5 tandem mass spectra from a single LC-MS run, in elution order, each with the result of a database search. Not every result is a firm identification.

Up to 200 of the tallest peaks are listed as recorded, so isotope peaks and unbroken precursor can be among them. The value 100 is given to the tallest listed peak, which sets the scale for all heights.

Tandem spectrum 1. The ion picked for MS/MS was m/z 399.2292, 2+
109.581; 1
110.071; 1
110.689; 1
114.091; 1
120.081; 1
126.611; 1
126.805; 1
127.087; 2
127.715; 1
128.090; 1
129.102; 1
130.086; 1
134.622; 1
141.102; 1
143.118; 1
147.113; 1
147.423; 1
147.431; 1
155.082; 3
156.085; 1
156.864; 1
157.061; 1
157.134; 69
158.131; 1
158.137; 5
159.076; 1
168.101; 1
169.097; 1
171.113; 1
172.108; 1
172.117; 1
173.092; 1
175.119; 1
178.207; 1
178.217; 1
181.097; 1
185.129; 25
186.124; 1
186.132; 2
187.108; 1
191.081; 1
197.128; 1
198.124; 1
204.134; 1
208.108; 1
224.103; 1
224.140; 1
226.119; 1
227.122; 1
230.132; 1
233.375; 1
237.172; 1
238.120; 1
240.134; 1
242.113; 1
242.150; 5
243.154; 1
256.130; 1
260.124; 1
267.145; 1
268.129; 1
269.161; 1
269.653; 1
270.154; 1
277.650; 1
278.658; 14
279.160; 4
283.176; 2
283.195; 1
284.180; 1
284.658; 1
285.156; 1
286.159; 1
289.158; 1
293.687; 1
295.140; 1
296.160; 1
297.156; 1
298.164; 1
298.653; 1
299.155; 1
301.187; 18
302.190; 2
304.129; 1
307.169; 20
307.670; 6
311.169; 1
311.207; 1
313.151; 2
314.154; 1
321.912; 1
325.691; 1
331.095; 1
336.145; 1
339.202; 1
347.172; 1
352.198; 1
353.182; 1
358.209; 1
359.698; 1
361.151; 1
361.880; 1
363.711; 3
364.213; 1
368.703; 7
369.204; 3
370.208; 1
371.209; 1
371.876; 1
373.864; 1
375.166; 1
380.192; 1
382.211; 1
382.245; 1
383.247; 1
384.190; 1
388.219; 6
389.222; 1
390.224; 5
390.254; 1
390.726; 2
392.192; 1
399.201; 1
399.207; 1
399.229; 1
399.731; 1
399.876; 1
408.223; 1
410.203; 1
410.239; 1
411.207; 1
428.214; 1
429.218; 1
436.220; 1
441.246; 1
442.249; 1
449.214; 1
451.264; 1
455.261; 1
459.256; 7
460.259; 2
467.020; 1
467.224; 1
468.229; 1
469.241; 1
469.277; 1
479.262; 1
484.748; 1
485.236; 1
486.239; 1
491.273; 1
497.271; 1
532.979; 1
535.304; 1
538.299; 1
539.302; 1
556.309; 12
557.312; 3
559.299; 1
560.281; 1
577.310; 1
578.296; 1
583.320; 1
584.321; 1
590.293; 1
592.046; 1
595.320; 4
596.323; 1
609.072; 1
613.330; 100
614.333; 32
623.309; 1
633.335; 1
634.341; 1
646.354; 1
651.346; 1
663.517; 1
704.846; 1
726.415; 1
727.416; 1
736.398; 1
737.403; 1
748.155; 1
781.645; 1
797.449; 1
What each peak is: y1 +K = 147.113; y2 +G = 204.134; y3 +P = 301.187; y4 +S = 388.219; y5 +A = 459.256; y5++ = 230.132; y6 +P = 556.309; y6++ = 278.658; y7 +G = 613.330; y7++ = 307.169; y8 +I = 726.415; y8++ = 363.711; b2 +AI = 185.129; b3 +G = 242.150; b4 +P = 339.202; b5 +A = 410.239; b6 +S = 497.271; b8 +PG = 651.346; y1-H2O = 129.102; y1-NH3 = 130.086; y2-H2O = 186.124; y2-NH3 = 187.108; y3-H2O = 283.176; y4-H2O = 370.208; y5-H2O = 441.246; y6-H2O = 538.299; y6-H2O++ = 269.653; y7-H2O = 595.320; y7-H2O++ = 298.164; y7-NH3++ = 298.653; b3-H2O = 224.140; b6-H2O = 479.262; b8-H2O = 633.335; a2 = 157.134; a4 = 311.207; a5 = 382.245; a6 = 469.277; precursor-H2O++ = 390.224; precursor++ = 399.229; precursor = 797.449; internal GP-CO = 127.087; internal PA-CO = 141.102; internal IG-CO = 143.118; internal GP = 155.082; internal AS = 159.076; internal PA = 169.097; internal IG = 171.113; internal SPG-H2O = 224.103; internal GPA = 226.119; internal PAS-H2O = 238.120; internal SPG = 242.113; internal PAS = 256.130; internal GPAS = 313.151; internal PASP = 353.182; internal PASPG = 410.203; internal GP-CO isotope = 128.090; internal GP isotope = 156.085; a2 isotope = 158.137; internal IG isotope = 172.117; b2 isotope = 186.132; internal GPA isotope = 227.122; b3 isotope = 243.154; y6-H2O++ isotope = 270.154; y6++ isotope = 279.160; y3-H2O isotope = 284.180; y7-NH3++ isotope = 299.155; y3 isotope = 302.190; y7++ isotope = 307.670; internal GPAS isotope = 314.154; y8++ isotope = 364.213; y4-H2O isotope = 371.209; a5 isotope = 383.247; y4 isotope = 389.222; precursor-H2O++ isotope = 390.726; precursor++ isotope = 399.731; internal PASPG isotope = 411.207; y5-H2O isotope = 442.249; y5 isotope = 460.259; y6-H2O isotope = 539.302; y6 isotope = 557.312; y7-H2O isotope = 596.323; y7 isotope = 614.333; b8-H2O isotope = 634.341; y8 isotope = 727.416
Best candidate: AIGPASPGK
P(correct): 0.99
Molecular formula: C35H60N10O11
Monoisotopic mass: 796.4443 Da
Matched intensity: 95%

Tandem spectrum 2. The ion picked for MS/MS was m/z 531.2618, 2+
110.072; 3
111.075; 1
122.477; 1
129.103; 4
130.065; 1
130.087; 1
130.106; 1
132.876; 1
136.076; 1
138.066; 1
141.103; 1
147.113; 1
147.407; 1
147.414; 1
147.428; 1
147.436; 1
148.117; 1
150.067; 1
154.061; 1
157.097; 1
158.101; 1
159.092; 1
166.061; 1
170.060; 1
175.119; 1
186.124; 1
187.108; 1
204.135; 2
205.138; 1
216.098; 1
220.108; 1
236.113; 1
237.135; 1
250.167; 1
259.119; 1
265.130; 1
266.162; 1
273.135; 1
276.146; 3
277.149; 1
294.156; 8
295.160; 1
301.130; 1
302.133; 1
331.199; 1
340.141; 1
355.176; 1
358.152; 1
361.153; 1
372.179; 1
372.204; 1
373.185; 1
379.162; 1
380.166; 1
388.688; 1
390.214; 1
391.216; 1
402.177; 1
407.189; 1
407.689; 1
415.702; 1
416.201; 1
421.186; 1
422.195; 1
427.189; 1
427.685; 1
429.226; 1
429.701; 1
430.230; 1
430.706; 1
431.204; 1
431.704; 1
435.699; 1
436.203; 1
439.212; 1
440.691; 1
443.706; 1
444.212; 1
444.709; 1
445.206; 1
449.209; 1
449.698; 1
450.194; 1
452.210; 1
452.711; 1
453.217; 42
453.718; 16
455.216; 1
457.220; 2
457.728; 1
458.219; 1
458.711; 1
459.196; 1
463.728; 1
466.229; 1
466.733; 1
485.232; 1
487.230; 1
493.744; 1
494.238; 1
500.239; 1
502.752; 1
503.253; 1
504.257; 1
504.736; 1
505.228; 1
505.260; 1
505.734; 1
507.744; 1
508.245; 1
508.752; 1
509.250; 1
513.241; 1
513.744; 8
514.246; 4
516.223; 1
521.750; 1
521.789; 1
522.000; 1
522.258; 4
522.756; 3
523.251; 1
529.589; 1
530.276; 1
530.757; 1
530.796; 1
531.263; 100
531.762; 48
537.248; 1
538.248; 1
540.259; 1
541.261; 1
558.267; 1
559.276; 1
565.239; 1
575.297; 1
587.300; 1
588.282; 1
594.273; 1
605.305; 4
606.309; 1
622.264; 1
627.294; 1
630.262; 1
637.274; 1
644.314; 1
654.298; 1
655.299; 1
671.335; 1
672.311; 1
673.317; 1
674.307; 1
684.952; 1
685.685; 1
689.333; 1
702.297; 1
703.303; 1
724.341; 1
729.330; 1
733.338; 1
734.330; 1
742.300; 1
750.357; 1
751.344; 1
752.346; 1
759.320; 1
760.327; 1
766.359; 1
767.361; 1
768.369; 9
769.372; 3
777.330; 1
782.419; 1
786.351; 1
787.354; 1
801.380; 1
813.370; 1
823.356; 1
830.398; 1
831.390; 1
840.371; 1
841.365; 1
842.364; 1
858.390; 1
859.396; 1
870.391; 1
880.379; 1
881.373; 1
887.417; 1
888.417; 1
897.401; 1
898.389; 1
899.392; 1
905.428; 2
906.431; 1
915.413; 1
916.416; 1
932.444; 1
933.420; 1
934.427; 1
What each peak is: y1 +K = 147.113; y2 +G = 204.135; y3 +W = 390.214; y4 +N = 504.257; y5 +T = 605.305; y6 +Y = 768.369; y7 +H = 905.428; y7++ = 453.217; y8++ +V = 502.752; b2 +GV = 157.097; b3 +H = 294.156; b4 +Y = 457.220; b5 +T = 558.267; b6 +N = 672.311; b7 +W = 858.390; b7++ = 429.701; b8 +G = 915.413; y1-NH3 = 130.087; y2-H2O = 186.124; y2-NH3 = 187.108; y3-H2O = 372.204; y3-NH3 = 373.185; y4-NH3 = 487.230; y5-H2O = 587.300; y5-NH3 = 588.282; y6-H2O = 750.357; y6-NH3 = 751.344; y7-H2O = 887.417; y7-H2O++ = 444.212; y7-NH3++ = 444.709; y8-H2O++ = 493.744; y8-NH3++ = 494.238; b3-H2O = 276.146; b4-H2O = 439.212; b4-H2O++ = 220.108; b5-H2O = 540.259; b6-H2O = 654.298; b7-NH3 = 841.365; b7-NH3++ = 421.186; b8-H2O = 897.401; b8-NH3 = 898.389; b8-H2O++ = 449.209; b8-NH3++ = 449.698; a2 = 129.103; a3 = 266.162; a4 = 429.226; a5 = 530.276; a6 = 644.314; a7 = 830.398; precursor-H2O++ = 522.258; precursor++ = 531.263; internal TN = 216.098; internal VH = 237.135; internal HY-CO = 273.135; internal HY = 301.130; internal NWG = 358.152; internal YTN-H2O = 361.153; internal YTN = 379.162; internal HYT = 402.177; internal TNWG = 459.196; internal HYTN = 516.223; internal YTNW = 565.239; Imm-H = 110.072; Imm-Y = 136.076; Imm-W = 159.092; Imm-H isotope = 111.075; a2 isotope = 130.106; b2 isotope = 158.101; y2 isotope = 205.138; b3-H2O isotope = 277.149; b3 isotope = 295.160; internal HY isotope = 302.133; internal YTN isotope = 380.166; y3 isotope = 391.216; a4 isotope = 430.230; y7-NH3++ isotope = 445.206; y7++ isotope = 453.718; b4 isotope = 458.219; y8++ isotope = 503.253; y4 isotope = 505.260; precursor-H2O++ isotope = 522.756; precursor++ isotope = 531.762; b5-H2O isotope = 541.261; b5 isotope = 559.276; y5 isotope = 606.309; b6-H2O isotope = 655.299; b6 isotope = 673.317; y6-NH3 isotope = 752.346; y6 isotope = 769.372; b7-NH3 isotope = 842.364; b7 isotope = 859.396; y7-H2O isotope = 888.417; b8-NH3 isotope = 899.392; y7 isotope = 906.431; b8 isotope = 916.416
Best candidate: GVHYTNWGK
P(correct): 0.99
Molecular formula: C49H68N14O13
Monoisotopic mass: 1060.5090 Da
Matched intensity: 93%

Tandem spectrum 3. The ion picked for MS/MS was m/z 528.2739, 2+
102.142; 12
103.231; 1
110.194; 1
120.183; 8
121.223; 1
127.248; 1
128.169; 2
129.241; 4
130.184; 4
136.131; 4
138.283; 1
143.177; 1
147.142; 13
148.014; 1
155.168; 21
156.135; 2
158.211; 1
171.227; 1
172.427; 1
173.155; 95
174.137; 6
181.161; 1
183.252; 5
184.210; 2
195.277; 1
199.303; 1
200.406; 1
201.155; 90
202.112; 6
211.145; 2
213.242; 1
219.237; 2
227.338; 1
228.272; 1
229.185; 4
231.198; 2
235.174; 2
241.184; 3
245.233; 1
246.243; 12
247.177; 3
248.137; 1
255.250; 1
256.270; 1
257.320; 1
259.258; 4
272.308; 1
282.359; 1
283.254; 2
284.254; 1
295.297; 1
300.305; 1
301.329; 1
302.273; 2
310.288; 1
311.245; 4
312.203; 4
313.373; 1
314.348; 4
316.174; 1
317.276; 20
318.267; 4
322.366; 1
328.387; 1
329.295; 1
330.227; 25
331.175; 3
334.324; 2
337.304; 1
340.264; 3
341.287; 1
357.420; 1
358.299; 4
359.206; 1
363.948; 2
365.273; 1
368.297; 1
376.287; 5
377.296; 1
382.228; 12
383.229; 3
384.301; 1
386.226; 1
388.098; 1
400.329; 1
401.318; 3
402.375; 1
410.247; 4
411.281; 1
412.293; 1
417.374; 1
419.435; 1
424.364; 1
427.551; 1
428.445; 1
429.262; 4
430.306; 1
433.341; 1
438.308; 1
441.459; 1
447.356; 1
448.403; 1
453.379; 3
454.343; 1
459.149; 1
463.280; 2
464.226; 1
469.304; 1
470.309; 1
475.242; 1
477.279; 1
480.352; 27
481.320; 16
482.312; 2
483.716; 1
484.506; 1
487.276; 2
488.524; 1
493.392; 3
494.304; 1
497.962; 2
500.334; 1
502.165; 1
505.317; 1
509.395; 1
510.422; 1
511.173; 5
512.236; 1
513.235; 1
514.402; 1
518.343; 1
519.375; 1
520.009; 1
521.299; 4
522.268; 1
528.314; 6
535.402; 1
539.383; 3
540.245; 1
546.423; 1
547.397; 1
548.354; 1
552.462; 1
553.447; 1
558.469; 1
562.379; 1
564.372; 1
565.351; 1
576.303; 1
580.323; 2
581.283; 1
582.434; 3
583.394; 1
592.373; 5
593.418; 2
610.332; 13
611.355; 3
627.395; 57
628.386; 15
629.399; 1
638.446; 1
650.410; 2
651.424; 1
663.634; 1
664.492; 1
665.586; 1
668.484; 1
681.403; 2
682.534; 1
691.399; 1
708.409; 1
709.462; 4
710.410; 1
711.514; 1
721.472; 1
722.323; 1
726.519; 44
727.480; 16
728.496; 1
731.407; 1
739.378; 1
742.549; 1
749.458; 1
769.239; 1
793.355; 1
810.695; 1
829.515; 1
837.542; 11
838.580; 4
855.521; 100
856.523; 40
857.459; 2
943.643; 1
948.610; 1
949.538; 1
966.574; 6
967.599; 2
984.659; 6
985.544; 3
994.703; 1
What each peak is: y5-NH3 = 610.332
Best candidate: AEEVFYAVK
P(correct): 0.60

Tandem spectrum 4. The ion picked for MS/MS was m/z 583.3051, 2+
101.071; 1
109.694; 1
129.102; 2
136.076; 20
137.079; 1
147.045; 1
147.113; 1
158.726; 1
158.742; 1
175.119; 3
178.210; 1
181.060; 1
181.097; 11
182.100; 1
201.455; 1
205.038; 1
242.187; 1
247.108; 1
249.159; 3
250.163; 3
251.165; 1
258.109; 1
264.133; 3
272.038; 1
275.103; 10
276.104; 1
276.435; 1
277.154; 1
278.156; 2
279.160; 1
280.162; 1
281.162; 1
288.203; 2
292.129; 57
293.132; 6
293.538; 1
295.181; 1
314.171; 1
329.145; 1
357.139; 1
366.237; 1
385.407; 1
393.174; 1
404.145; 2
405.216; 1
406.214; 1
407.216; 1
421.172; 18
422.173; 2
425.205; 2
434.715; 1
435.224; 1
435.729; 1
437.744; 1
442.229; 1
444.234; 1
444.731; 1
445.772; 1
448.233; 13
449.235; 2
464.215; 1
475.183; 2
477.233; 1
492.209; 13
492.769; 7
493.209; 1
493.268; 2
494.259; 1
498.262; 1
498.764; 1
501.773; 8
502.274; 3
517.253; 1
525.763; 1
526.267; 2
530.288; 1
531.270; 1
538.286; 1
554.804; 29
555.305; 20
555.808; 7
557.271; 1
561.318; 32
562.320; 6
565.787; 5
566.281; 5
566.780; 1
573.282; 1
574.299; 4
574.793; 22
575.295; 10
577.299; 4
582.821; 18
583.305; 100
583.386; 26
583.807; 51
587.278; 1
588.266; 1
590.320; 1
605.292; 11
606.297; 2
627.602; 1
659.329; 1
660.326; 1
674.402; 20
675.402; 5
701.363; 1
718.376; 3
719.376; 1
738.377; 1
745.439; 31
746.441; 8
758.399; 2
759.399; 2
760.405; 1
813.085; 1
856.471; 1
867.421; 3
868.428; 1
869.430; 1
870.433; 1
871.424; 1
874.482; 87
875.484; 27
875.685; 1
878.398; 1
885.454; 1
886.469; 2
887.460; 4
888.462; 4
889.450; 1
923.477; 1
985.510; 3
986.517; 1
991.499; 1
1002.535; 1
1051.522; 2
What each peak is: y1 +R = 175.119; y2 +L = 288.203; y3 +C(cam) = 448.233; y4 +I = 561.318; y4++ = 281.162; y5 +I = 674.402; y6 +A = 745.439; y7 +E = 874.482; y7++ = 437.744; y8 +Q = 1002.535; y8++ = 501.773; b2 +YQ = 292.129; b3 +E = 421.172; b4 +A = 492.209; b5 +I = 605.292; b6 +I = 718.376; b8 +C(cam)L = 991.499; y7-H2O = 856.471; y8-NH3 = 985.510; y8-H2O++ = 492.769; b2-NH3 = 275.103; b3-NH3 = 404.145; b4-NH3 = 475.183; b5-H2O = 587.278; b5-NH3 = 588.266; a2 = 264.133; a3 = 393.174; a4 = 464.215; a5 = 577.299; precursor-H2O++ = 574.299; precursor-NH3++ = 574.793; precursor++ = 583.305; internal QE = 258.109; internal EAI = 314.171; internal QEA = 329.145; internal QEAI = 442.229; Imm-Q = 101.071; Imm-Y = 136.076; Imm-Y isotope = 137.079; b2-NH3 isotope = 276.104; b2 isotope = 293.132; b3 isotope = 422.173; y3 isotope = 449.235; b4 isotope = 493.209; y8-H2O++ isotope = 493.268; y8++ isotope = 502.274; y4 isotope = 562.320; precursor-NH3++ isotope = 575.295; precursor++ isotope = 583.807; b5 isotope = 606.297; y5 isotope = 675.402; b6 isotope = 719.376; y6 isotope = 746.441; y7 isotope = 875.484; y8-NH3 isotope = 986.517
Best candidate: YQEAIIC(cam)LR
P(correct): 0.99
Molecular formula: C51H84N14O15S
Monoisotopic mass: 1164.5961 Da
Matched intensity: 76%

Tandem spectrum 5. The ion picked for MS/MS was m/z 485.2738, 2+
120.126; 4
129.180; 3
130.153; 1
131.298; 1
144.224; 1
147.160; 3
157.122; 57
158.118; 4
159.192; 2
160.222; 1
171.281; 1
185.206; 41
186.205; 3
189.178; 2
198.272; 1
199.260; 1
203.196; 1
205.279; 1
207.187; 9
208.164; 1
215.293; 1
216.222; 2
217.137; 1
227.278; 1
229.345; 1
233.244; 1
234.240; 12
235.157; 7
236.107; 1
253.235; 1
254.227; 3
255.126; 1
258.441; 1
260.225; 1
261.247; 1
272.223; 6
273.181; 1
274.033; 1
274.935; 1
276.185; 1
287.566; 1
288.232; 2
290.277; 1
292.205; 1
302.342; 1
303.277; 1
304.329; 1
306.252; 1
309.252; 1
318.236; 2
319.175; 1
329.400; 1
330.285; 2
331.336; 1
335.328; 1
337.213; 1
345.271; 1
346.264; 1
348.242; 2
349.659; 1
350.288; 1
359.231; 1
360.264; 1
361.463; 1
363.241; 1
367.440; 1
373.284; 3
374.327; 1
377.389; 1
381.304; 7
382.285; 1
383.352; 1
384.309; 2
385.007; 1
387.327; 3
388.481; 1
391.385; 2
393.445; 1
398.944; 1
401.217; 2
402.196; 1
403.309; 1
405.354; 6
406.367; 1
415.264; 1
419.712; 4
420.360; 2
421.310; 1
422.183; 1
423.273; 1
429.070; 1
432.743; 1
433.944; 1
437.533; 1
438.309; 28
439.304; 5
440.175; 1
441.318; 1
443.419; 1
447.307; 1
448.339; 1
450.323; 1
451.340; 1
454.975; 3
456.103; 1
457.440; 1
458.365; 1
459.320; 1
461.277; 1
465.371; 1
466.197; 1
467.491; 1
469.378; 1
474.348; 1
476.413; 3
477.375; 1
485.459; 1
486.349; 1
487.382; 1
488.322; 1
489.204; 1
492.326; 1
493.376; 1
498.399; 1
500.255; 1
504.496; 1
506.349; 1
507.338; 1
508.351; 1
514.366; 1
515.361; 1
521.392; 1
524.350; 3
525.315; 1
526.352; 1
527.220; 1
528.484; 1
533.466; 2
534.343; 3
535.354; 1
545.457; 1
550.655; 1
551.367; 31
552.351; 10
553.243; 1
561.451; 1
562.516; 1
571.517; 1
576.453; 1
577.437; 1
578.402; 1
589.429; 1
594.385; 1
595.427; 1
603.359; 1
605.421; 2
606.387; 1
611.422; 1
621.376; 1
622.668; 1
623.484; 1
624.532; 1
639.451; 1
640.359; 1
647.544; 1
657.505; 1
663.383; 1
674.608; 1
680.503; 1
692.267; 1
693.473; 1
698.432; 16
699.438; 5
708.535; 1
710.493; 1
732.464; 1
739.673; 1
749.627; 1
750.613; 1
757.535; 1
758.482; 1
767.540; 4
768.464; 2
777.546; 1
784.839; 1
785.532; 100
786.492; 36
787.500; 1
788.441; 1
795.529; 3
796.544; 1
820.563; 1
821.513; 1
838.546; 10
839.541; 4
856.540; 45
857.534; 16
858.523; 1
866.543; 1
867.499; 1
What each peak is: b4-H2O = 401.217
Best candidate: LASFLGFSK
P(correct): 0.60

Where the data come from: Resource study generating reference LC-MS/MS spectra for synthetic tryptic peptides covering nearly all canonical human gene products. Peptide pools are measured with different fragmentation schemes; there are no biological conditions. Fragmented using HCD. Sample: chemically synthesised peptides.